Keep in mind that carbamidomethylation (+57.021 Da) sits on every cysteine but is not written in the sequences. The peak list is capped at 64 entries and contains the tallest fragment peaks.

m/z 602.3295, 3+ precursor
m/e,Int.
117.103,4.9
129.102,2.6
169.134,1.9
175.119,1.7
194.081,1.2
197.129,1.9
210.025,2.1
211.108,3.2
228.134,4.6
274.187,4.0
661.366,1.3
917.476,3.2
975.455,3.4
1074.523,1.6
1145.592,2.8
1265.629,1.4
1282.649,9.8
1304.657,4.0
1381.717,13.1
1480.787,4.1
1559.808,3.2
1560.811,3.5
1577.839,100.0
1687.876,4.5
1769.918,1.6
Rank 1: VQPVVHIDREQTEVR
Posterior probability: 99%
Mods: none
Theoretical neutral mass: 1803.9591 Da
Bond coverage: 8 of 14
Organism: Acanthamoeba castellanii
Order not shown by the fragments: V1-Q2, I7-D8, R9-E13
Ions assigned: y1 (175.119), y2 (274.187), y7 (917.476), y9 (1145.592), y10 (1282.649), y11 (1381.717), y12 (1480.787), y13 (1577.839), b2 (228.134), y10-NH3 (1265.629), y13-NH3 (1560.811), y14-H2O (1687.876), b2-NH3 (211.108), internal PV-CO (169.134), internal PV (197.129), internal PVVHID (661.366)

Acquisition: Species: Acanthamoeba castellanii str. Neff. Experimental condition: strain: Neff; material: purified mature cyst walls. Protease used: trypsin.